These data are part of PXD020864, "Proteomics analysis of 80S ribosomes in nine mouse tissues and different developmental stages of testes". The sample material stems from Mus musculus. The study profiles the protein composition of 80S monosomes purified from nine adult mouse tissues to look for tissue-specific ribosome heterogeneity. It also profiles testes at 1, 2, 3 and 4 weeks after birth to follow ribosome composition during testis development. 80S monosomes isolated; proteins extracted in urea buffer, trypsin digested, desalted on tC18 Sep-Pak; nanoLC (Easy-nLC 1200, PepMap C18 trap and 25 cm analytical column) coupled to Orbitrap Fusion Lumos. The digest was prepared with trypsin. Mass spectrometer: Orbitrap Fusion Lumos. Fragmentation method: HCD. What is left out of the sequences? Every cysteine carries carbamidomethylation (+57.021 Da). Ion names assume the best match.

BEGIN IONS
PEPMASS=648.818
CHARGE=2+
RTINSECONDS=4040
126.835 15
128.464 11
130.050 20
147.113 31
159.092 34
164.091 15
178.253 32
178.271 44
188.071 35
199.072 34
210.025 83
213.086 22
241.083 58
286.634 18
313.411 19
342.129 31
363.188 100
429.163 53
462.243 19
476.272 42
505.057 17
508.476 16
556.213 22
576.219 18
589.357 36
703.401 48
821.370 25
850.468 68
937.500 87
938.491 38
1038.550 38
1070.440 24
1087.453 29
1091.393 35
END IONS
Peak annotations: 147.113: y(1), 363.188: y(3), 476.272: y(4), 589.357: y(5), 703.401: y(6), 850.468: y(7), 937.500: y(8), 1038.550: y(9), 130.050: b(1), 821.370: b(7), 241.083: b(2)-H2O, 342.129: b(3)-H2O, 429.163: b(4)-H2O
Proposed peptides:
  [Acetyl]-SETSFNLISEK (99%)
PTMs: acetylation on the N-terminus
Chemical formula: C56H89N13O22
Explained intensity: 52%
Protein match: Ubiquitin thioesterase OTUB2 (Otub2, Q9CQX0)
Location: 2-12
Organism: Mus musculus
Precursor neutral mass: 1295.621 Da